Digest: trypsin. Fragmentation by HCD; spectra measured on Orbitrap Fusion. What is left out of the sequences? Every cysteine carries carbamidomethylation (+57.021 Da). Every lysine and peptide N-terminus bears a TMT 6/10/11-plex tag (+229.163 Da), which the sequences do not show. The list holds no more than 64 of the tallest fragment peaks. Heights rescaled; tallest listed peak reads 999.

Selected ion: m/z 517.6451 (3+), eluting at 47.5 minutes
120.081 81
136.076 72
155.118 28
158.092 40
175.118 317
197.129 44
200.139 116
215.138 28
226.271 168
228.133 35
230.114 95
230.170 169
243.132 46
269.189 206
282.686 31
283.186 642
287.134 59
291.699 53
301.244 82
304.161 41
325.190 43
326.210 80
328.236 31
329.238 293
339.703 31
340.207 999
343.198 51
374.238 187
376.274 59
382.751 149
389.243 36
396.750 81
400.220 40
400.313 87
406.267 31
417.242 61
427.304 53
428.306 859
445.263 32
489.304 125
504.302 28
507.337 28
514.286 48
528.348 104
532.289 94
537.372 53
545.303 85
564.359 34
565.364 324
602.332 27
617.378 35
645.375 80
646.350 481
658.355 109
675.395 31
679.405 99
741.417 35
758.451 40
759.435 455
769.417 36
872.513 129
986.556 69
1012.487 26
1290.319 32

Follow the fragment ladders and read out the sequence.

At charge 3+, a precursor m/z of 517.6451 gives a neutral mass of 1549.913 Da.

The y series is read from the C-terminus and starts from water plus a proton (19.018):
y1 175.118: +156.100 = R
y2 304.161: +129.043 = E
y3 417.242: +113.081 = L/I
y4 545.303: +128.061 = Q
y5 646.350: +101.047 = T
y6 759.435: +113.085 = L/I
y7 872.513: +113.078 = L/I
y8 986.556: +114.043 = N
Whole peptide (MH+) minus the last y ion: 564.36 = residues not identified by this step

The b ladder begins at 1.007 (a proton) and is read from the N-terminus:
b1 329.238: +328.231 = V with the terminal +229.16
b2 428.306: +99.068 = V
b3 565.364: +137.058 = H
b4 679.405: +114.041 = N

The spectrum is assigned to VVHNILTQLER, calculated mass 1549.914 Da. These steps cannot tell L from I.

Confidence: almost certain
Peak labels:
ion	m/z
y1	175.118
y2	304.161
y3	417.242
y4	545.303
y5	646.350
y6	759.435
y7	872.513
y8	986.556
b1	329.238
b2	428.306
b3	565.364
b3 2+	283.186
b4	679.405
b4 2+	340.207
b5 2+	396.750
y1-NH3	158.092
y2-NH3	287.134
y3-NH3	400.220
y6-H2O	741.417
a1	301.244
a2	400.313
a3	537.372
LT-H2O internal	197.129
NI-CO internal	200.139
LT internal	215.138
NI internal	228.133
TQ internal	230.114
LE internal	243.132
LTQ internal	343.198
whole tag	230.170